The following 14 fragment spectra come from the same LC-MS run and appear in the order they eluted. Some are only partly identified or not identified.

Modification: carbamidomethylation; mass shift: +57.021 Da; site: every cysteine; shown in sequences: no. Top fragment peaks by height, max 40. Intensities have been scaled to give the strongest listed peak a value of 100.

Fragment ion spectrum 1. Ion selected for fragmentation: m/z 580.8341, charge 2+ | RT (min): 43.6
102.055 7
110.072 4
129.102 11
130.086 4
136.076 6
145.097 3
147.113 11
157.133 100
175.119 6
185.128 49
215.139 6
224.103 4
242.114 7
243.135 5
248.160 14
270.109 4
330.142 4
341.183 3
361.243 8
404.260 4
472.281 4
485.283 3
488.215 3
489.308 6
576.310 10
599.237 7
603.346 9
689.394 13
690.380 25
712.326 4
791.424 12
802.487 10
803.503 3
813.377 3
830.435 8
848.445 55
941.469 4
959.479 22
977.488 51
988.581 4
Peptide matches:
#1 ATSVLLGDTKR | good
Monoisotopic mass: 1159.6561 Da
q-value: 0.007
From protein: Laminin G domain-containing protein (DPMN_167872, A0A9D4F417)
Neutral mass: 1159.654 Da
Peaks accounted for:
102.055 7 none
110.072 4 none
129.102 11 none
130.086 4 none
136.076 6 none
145.097 3 a2
147.113 11 none
157.133 100 none
175.119 6 y1
185.128 49 none
215.139 6 none
224.103 4 none
242.114 7 b3-H2O
243.135 5 none
248.160 14 none
270.109 4 none
330.142 4 none
341.183 3 b4-H2O
361.243 8 none
404.260 4 y3
472.281 4 b5
485.283 3 none
488.215 3 none
489.308 6 none
576.310 10 y5
599.237 7 none
603.346 9 none
689.394 13 y6
690.380 25 none
712.326 4 none
791.424 12 none
802.487 10 y7
803.503 3 none
813.377 3 none
830.435 8 none
848.445 55 none
941.469 4 none
959.479 22 none
977.488 51 none
988.581 4 y9

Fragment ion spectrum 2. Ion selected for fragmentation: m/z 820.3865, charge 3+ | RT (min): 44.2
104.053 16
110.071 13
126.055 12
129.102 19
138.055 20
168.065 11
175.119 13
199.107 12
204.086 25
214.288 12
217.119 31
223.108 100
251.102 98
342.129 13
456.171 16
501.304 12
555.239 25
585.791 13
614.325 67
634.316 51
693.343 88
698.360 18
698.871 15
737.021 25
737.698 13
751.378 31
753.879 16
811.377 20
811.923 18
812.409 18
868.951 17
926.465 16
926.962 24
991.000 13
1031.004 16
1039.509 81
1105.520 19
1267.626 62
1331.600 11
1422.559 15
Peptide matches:
#1 SYMPEDNVQKPGPGAHHPENVR | firm
Monoisotopic mass: 2458.1448 Da
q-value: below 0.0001
From protein: Outer dense fiber protein 3-like protein 2 (DPMN_111675, A0A9D4KEA7)
Neutral mass: 2458.138 Da
Peaks accounted for:
104.053 16 imm. M
110.071 13 imm. H
126.055 12 none
129.102 19 none
138.055 20 none
168.065 11 none
175.119 13 y1
199.107 12 none
204.086 25 none
214.288 12 none
217.119 31 none
223.108 100 a2
251.102 98 b2
342.129 13 int. PED
456.171 16 int. PEDN
501.304 12 none
555.239 25 int. PEDNV
585.791 13 y11²⁺
614.325 67 y5
634.316 51 y12²⁺
693.343 88 y19³⁺
698.360 18 y13²⁺
698.871 15 none
737.021 25 y20³⁺
737.698 13 none
751.378 31 y6
753.879 16 y14-NH3²⁺
811.377 20 none
811.923 18 y15²⁺
812.409 18 none
868.951 17 y16²⁺
926.465 16 y17²⁺
926.962 24 y17²⁺ 13C
991.000 13 none
1031.004 16 y19-NH3²⁺
1039.509 81 y19²⁺
1105.520 19 none
1267.626 62 y12
1331.600 11 none
1422.559 15 none

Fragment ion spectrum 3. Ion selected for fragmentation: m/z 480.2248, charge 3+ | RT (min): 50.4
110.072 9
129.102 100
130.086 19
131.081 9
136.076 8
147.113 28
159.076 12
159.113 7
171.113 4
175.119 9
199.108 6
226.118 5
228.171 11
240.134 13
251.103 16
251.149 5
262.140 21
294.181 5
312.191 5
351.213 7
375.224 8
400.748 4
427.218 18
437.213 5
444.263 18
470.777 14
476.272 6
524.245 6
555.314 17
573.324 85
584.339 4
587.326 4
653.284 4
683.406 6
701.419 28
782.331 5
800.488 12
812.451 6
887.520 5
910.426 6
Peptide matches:
#1 DYLHKESEFDR | good
Monoisotopic mass: 1437.6525 Da
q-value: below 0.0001
From protein: Coatomer subunit epsilon (DPMN_073255, A0A9D4BYP7)
Neutral mass: 1437.653 Da
Peaks accounted for:
110.072 9 imm. H
129.102 100 none
130.086 19 none
131.081 9 none
136.076 8 imm. Y
147.113 28 none
159.076 12 none
159.113 7 none
171.113 4 none
175.119 9 y1
199.108 6 none
226.118 5 none
228.171 11 none
240.134 13 none
251.103 16 a2
251.149 5 none
262.140 21 none
294.181 5 none
312.191 5 none
351.213 7 none
375.224 8 none
400.748 4 none
427.218 18 none
437.213 5 y3
444.263 18 none
470.777 14 none
476.272 6 none
524.245 6 y8²⁺
555.314 17 none
573.324 85 none
584.339 4 none
587.326 4 none
653.284 4 y5
683.406 6 none
701.419 28 none
782.331 5 y6
800.488 12 none
812.451 6 none
887.520 5 none
910.426 6 y7

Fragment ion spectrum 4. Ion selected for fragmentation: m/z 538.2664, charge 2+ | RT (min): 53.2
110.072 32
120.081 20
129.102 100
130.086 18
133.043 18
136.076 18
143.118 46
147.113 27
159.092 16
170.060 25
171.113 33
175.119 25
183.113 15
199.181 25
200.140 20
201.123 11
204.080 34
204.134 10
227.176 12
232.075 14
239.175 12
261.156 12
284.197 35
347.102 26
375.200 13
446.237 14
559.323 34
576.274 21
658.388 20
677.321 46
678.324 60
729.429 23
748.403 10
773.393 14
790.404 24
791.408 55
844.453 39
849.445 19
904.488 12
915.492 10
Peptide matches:
#1 CADAVLAAER | good
Monoisotopic mass: 1074.5128 Da
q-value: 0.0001
Neutral mass: 1074.518 Da
Peaks accounted for:
110.072 32 none
120.081 20 none
129.102 100 none
130.086 18 none
133.043 18 a1
136.076 18 none
143.118 46 none
147.113 27 none
159.092 16 none
170.060 25 none
171.113 33 none
175.119 25 y1
183.113 15 none
199.181 25 none
200.140 20 none
201.123 11 none
204.080 34 a2
204.134 10 none
227.176 12 none
232.075 14 b2
239.175 12 none
261.156 12 none
284.197 35 none
347.102 26 b3
375.200 13 y3
446.237 14 y4
559.323 34 y5
576.274 21 none
658.388 20 y6
677.321 46 none
678.324 60 none
729.429 23 y7
748.403 10 none
773.393 14 none
790.404 24 none
791.408 55 none
844.453 39 y8
849.445 19 none
904.488 12 none
915.492 10 y9
Probable co-eluting peptide: GLILTSNNNK [z=2] - y1 147.113, b2 171.113, y2 261.156, b3 284.197, y5 576.274, y6 677.321, y7 790.404

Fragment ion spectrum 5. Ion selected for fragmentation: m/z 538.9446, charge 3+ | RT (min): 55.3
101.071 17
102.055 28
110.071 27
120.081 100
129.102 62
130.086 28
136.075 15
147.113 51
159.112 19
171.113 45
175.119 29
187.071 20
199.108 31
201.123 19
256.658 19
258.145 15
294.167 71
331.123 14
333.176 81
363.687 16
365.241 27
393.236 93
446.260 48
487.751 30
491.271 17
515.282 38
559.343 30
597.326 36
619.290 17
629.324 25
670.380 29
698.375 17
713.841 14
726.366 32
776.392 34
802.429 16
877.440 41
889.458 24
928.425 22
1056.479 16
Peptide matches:
#1 RHVFGESDQLIGEK | firm
Monoisotopic mass: 1613.8162 Da
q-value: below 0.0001
From protein: Triosephosphate isomerase (DPMN_130330, A0A9D4H4Y6)
Neutral mass: 1613.812 Da
Peaks accounted for:
101.071 17 imm. Q
102.055 28 imm. E
110.071 27 imm. H
120.081 100 imm. F
129.102 62 y1-H2O
130.086 28 y1-NH3
136.075 15 none
147.113 51 y1
159.112 19 none
171.113 45 int. IG
175.119 29 none
187.071 20 int. GE
199.108 31 none
201.123 19 none
256.658 19 none
258.145 15 y2-H2O
294.167 71 b2
331.123 14 int. SDQ
333.176 81 y3
363.687 16 b6²⁺
365.241 27 a3
393.236 93 b3
446.260 48 y4
487.751 30 none
491.271 17 none
515.282 38 none
559.343 30 y5
597.326 36 b5
619.290 17 none
629.324 25 none
670.380 29 y6-NH3
698.375 17 a6
713.841 14 none
726.366 32 b6
776.392 34 none
802.429 16 y7
877.440 41 none
889.458 24 y8
928.425 22 b8
1056.479 16 b9

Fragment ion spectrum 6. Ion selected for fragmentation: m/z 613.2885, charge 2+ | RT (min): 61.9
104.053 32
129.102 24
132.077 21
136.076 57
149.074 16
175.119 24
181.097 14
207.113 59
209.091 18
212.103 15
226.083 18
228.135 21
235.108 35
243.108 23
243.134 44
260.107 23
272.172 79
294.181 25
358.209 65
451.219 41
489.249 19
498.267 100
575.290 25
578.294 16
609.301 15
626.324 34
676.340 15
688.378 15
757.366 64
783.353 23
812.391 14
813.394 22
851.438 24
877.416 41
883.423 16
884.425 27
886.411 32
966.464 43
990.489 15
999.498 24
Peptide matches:
#1 NQTVYMMPNK | good
Monoisotopic mass: 1224.5631 Da
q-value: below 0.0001
From protein: Tr-type G domain-containing protein (DPMN_181602, A0A9D4DE13)
Neutral mass: 1224.562 Da
Peaks accounted for:
104.053 32 imm. M
129.102 24 y1-H2O
132.077 21 none
136.076 57 imm. Y
149.074 16 none
175.119 24 none
181.097 14 none
207.113 59 none
209.091 18 none
212.103 15 none
226.083 18 b2-NH3
228.135 21 none
235.108 35 none
243.108 23 b2
243.134 44 none
260.107 23 none
272.172 79 none
294.181 25 none
358.209 65 y3
451.219 41 none
489.249 19 y4
498.267 100 none
575.290 25 none
578.294 16 none
609.301 15 none
626.324 34 none
676.340 15 none
688.378 15 none
757.366 64 none
783.353 23 y6
812.391 14 none
813.394 22 none
851.438 24 none
877.416 41 none
883.423 16 none
884.425 27 none
886.411 32 none
966.464 43 none
990.489 15 none
999.498 24 none

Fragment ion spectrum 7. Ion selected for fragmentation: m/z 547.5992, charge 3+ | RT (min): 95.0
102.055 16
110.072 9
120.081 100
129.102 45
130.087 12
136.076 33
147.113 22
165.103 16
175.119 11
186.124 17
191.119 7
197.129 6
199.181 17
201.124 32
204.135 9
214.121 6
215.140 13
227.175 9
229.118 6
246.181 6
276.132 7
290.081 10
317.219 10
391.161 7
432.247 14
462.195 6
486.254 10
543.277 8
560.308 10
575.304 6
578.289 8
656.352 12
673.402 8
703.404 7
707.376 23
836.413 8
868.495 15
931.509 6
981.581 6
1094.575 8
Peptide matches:
#1 DIKEMSTEFQDAVK | firm
Monoisotopic mass: 1639.7763 Da
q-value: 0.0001
Neutral mass: 1639.776 Da
Peaks accounted for:
102.055 16 imm. E
110.072 9 none
120.081 100 imm. F
129.102 45 y1-H2O
130.087 12 y1-NH3
136.076 33 none
147.113 22 y1
165.103 16 none
175.119 11 none
186.124 17 none
191.119 7 none
197.129 6 none
199.181 17 none
201.124 32 a2
204.135 9 none
214.121 6 none
215.140 13 none
227.175 9 none
229.118 6 b2
246.181 6 y2
276.132 7 int. FQ
290.081 10 none
317.219 10 y3
391.161 7 int. FQD
432.247 14 y4
462.195 6 int. FQDA
486.254 10 b4
543.277 8 y5-NH3
560.308 10 y5
575.304 6 none
578.289 8 none
656.352 12 none
673.402 8 none
703.404 7 none
707.376 23 y6
836.413 8 y7
868.495 15 none
931.509 6 none
981.581 6 none
1094.575 8 none

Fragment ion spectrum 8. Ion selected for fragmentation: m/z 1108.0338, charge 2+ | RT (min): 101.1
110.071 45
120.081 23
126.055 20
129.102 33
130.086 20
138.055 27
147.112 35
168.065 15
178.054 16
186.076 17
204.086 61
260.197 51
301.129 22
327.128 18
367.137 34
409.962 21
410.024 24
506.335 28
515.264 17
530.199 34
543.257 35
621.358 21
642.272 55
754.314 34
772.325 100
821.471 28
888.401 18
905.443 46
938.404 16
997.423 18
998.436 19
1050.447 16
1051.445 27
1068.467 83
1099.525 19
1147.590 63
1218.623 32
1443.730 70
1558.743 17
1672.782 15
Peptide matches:
#1 EIYHNDPQAPNDSLDFVLK | firm
Monoisotopic mass: 2214.0593 Da
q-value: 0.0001
From protein: Uncharacterized protein (DPMN_004026, A0A9D4MMU7)
Neutral mass: 2214.053 Da
Peaks accounted for:
110.071 45 imm. H
120.081 23 imm. F
126.055 20 none
129.102 33 y1-H2O
130.086 20 y1-NH3
138.055 27 none
147.112 35 y1
168.065 15 none
178.054 16 none
186.076 17 none
204.086 61 none
260.197 51 y2
301.129 22 int. YH
327.128 18 int. NDP
367.137 34 int. HND
409.962 21 none
410.024 24 none
506.335 28 y4
515.264 17 none
530.199 34 int. YHND
543.257 35 b4
621.358 21 y5
642.272 55 int. PNDSLD
754.314 34 b6-H2O
772.325 100 b6
821.471 28 y7
888.401 18 none
905.443 46 y16²⁺
938.404 16 none
997.423 18 b8
998.436 19 none
1050.447 16 b9-H2O
1051.445 27 b9-NH3
1068.467 83 b9
1099.525 19 p-NH3²⁺
1147.590 63 y10
1218.623 32 y11
1443.730 70 y13
1558.743 17 none
1672.782 15 none

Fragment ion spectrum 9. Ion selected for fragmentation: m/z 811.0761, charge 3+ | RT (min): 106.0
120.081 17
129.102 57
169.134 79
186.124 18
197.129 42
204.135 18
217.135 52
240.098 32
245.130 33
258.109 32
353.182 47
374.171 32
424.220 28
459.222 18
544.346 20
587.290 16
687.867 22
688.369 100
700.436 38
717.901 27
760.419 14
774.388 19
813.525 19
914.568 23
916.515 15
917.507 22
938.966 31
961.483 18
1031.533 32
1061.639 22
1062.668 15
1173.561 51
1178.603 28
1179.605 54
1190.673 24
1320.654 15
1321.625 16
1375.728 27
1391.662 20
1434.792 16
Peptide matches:
#1 EQLAISEIGVAFPDKTFGHESR | good
Monoisotopic mass: 2430.2179 Da
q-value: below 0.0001
From protein: Uncharacterized protein (DPMN_170292, A0A9D4DYA6)
Neutral mass: 2430.206 Da
Peaks accounted for:
120.081 17 imm. F
129.102 57 none
169.134 79 none
186.124 18 none
197.129 42 none
204.135 18 none
217.135 52 none
240.098 32 b2-H2O
245.130 33 none
258.109 32 b2
353.182 47 b3-H2O
374.171 32 y3-NH3
424.220 28 b4-H2O
459.222 18 none
544.346 20 none
587.290 16 y10²⁺
687.867 22 none
688.369 100 none
700.436 38 none
717.901 27 none
760.419 14 none
774.388 19 y14²⁺
813.525 19 none
914.568 23 none
916.515 15 none
917.507 22 none
938.966 31 y17²⁺
961.483 18 y8
1031.533 32 none
1061.639 22 none
1062.668 15 none
1173.561 51 y10
1178.603 28 none
1179.605 54 none
1190.673 24 none
1320.654 15 y11
1321.625 16 none
1375.728 27 none
1391.662 20 y12
1434.792 16 none
Probable co-eluting peptide: GKPFEFTIGVGQVIK [z=2] - b2 186.124, y5 544.346, y7 700.436, y8 813.525, y9 914.568, y10 1061.639, y11 1190.673

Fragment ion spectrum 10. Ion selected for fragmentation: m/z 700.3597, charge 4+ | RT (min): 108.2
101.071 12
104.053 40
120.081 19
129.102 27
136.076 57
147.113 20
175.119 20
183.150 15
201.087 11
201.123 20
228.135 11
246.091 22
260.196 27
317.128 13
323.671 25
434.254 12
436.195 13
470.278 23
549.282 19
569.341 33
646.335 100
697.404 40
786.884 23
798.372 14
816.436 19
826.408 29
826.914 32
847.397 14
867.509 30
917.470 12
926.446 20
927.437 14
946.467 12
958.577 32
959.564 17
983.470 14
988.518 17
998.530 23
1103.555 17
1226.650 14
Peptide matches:
#1 RELAVQLGM(ox)LDPDERTAAGLPLTCR | good
Monoisotopic mass: 2797.4215 Da
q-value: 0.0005
Neutral mass: 2797.410 Da
Peaks accounted for:
101.071 12 imm. Q
104.053 40 imm. M
120.081 19 none
129.102 27 none
136.076 57 none
147.113 20 none
175.119 20 y1
183.150 15 none
201.087 11 none
201.123 20 none
228.135 11 int. VQ
246.091 22 none
260.196 27 none
317.128 13 none
323.671 25 y5²⁺
434.254 12 b8²⁺
436.195 13 y3
470.278 23 b4
549.282 19 y4
569.341 33 b5
646.335 100 y5
697.404 40 b6
786.884 23 none
798.372 14 none
816.436 19 y7
826.408 29 none
826.914 32 none
847.397 14 none
867.509 30 b8
917.470 12 none
926.446 20 none
927.437 14 none
946.467 12 none
958.577 32 none
959.564 17 none
983.470 14 b18-NH3²⁺
988.518 17 none
998.530 23 none
1103.555 17 none
1226.650 14 none

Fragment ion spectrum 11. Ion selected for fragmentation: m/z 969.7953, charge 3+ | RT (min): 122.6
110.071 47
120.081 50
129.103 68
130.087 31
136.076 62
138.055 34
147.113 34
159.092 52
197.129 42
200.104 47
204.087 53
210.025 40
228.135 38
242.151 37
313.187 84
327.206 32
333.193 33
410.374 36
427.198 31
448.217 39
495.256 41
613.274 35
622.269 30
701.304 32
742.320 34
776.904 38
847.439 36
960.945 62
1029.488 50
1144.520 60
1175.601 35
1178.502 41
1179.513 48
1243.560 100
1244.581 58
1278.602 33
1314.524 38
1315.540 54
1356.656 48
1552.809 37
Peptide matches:
#1 TGGPNWQNNLADSPVIVDAEKDEFYK | good
Monoisotopic mass: 2906.3723 Da
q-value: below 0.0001
From protein: Glucosylceramidase (DPMN_032744, A0A9D4M4C4)
Neutral mass: 2906.364 Da
Peaks accounted for:
110.071 47 none
120.081 50 imm. F
129.103 68 y1-H2O
130.087 31 y1-NH3
136.076 62 imm. Y
138.055 34 none
147.113 34 y1
159.092 52 imm. W
197.129 42 none
200.104 47 none
204.087 53 none
210.025 40 none
228.135 38 none
242.151 37 none
313.187 84 none
327.206 32 none
333.193 33 none
410.374 36 none
427.198 31 b5
448.217 39 none
495.256 41 none
613.274 35 b6
622.269 30 none
701.304 32 y5
742.320 34 none
776.904 38 y13²⁺
847.439 36 none
960.945 62 none
1029.488 50 y8
1144.520 60 y9
1175.601 35 none
1178.502 41 none
1179.513 48 none
1243.560 100 y10
1244.581 58 none
1278.602 33 none
1314.524 38 none
1315.540 54 none
1356.656 48 y11
1552.809 37 y13

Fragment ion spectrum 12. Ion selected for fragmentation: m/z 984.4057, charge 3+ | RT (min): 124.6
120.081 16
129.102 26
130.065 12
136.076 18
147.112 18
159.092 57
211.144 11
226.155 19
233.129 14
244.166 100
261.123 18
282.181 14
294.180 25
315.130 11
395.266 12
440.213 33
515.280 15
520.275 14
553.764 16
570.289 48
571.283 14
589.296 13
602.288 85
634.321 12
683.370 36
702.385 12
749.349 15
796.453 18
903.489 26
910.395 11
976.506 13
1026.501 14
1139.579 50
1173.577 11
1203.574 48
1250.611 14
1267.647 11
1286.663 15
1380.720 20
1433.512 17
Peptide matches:
#1 KPDDWDDEMDGEWEPPM(ox)IDNPEFK | good
Monoisotopic mass: 2950.1950 Da
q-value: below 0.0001
From protein: Calreticulin (DPMN_030533, A0A9D4RI67)
Neutral mass: 2950.195 Da
Peaks accounted for:
120.081 16 imm. F
129.102 26 y1-H2O
130.065 12 none
136.076 18 none
147.112 18 y1
159.092 57 imm. W
211.144 11 none
226.155 19 b2
233.129 14 none
244.166 100 none
261.123 18 none
282.181 14 none
294.180 25 y2
315.130 11 none
395.266 12 none
440.213 33 int. IDNP
515.280 15 none
520.275 14 y4
553.764 16 y9²⁺
570.289 48 y10-CH4SO²⁺
571.283 14 none
589.296 13 none
602.288 85 y10²⁺
634.321 12 y5
683.370 36 none
702.385 12 none
749.349 15 y6
796.453 18 none
903.489 26 none
910.395 11 y15²⁺
976.506 13 none
1026.501 14 none
1139.579 50 y10-CH4SO
1173.577 11 none
1203.574 48 y10
1250.611 14 none
1267.647 11 none
1286.663 15 none
1380.720 20 none
1433.512 17 b12

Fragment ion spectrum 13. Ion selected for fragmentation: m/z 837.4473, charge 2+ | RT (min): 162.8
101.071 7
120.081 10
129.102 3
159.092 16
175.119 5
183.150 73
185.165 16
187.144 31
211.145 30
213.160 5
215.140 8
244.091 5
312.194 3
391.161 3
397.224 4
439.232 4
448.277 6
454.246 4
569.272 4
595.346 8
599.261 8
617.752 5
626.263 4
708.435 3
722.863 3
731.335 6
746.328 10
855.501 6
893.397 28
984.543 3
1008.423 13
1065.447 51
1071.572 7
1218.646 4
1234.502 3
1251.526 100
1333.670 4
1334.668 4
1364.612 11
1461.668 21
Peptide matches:
#1 VIQDFSEFIFSTIK | good
Monoisotopic mass: 1672.8712 Da
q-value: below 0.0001
From protein: Isoleucine--tRNA ligase, cytoplasmic (DPMN_005150, A0A9D4MP44)
Neutral mass: 1672.880 Da
Peaks accounted for:
101.071 7 imm. Q
120.081 10 imm. F
129.102 3 y1-H2O
159.092 16 none
175.119 5 none
183.150 73 none
185.165 16 a2
187.144 31 none
211.145 30 none
213.160 5 b2
215.140 8 none
244.091 5 none
312.194 3 none
391.161 3 none
397.224 4 none
439.232 4 none
448.277 6 y4
454.246 4 none
569.272 4 none
595.346 8 y5
599.261 8 none
617.752 5 none
626.263 4 none
708.435 3 y6
722.863 3 none
731.335 6 none
746.328 10 none
855.501 6 y7
893.397 28 none
984.543 3 y8
1008.423 13 none
1065.447 51 none
1071.572 7 y9
1218.646 4 y10
1234.502 3 none
1251.526 100 none
1333.670 4 y11
1334.668 4 y11 13C
1364.612 11 none
1461.668 21 none

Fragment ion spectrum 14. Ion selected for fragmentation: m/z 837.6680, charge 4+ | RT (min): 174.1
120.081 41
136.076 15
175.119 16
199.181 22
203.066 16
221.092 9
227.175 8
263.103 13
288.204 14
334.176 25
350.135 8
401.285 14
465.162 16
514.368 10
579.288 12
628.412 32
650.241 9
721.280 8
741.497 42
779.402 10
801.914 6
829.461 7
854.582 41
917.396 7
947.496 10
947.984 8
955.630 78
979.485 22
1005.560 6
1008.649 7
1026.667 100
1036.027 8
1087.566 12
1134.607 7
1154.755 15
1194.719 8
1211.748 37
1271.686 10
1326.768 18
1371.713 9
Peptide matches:
#1 ILDGEMDHIPEVAFYM(ox)VGNIEEVVQKAER | speculative
#2 ILDGEM(ox)DHIPEVAFYMVGNIEEVVQKAER | speculative
Neutral mass: 3346.643 Da
Peaks accounted for (best match):
120.081 41 imm. F
136.076 15 imm. Y
175.119 16 y1
199.181 22 a2
203.066 16 none
221.092 9 none
227.175 8 b2
263.103 13 none
288.204 14 none
334.176 25 none
350.135 8 none
401.285 14 none
465.162 16 none
514.368 10 none
579.288 12 none
628.412 32 none
650.241 9 none
721.280 8 none
741.497 42 none
779.402 10 none
801.914 6 none
829.461 7 none
854.582 41 none
917.396 7 none
947.496 10 none
947.984 8 none
955.630 78 none
979.485 22 none
1005.560 6 none
1008.649 7 none
1026.667 100 none
1036.027 8 none
1087.566 12 y9
1134.607 7 none
1154.755 15 none
1194.719 8 none
1211.748 37 none
1271.686 10 none
1326.768 18 none
1371.713 9 y12
Probable co-eluting peptide: SDFDGQATLLNLLLR [z=2] - b2 203.066, y2 288.204, b3 350.135, y3 401.285, b4 465.162, y4 514.368, y5 628.412, b6 650.241, b7 721.280, y6 741.497, y7 854.582, y8 955.630, y9 1026.667, y11 1211.748, y12 1326.768

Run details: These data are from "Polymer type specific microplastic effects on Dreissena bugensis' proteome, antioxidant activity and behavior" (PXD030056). Source species: Dreissena rostriformis bugensis. Quagga mussels (Dreissena bugensis) were exposed for nine days to microplastic particles of polyamide, polyethylene terephthalate, polystyrene or polylactic acid, or to ground mussel shell as a natural particle control. Behaviour, antioxidant enzyme activity and the digestive gland proteome were compared between exposure groups. Sample details: material: digestive gland. Proteins were digested with trypsin. The peptides were measured on Q Exactive HF-X.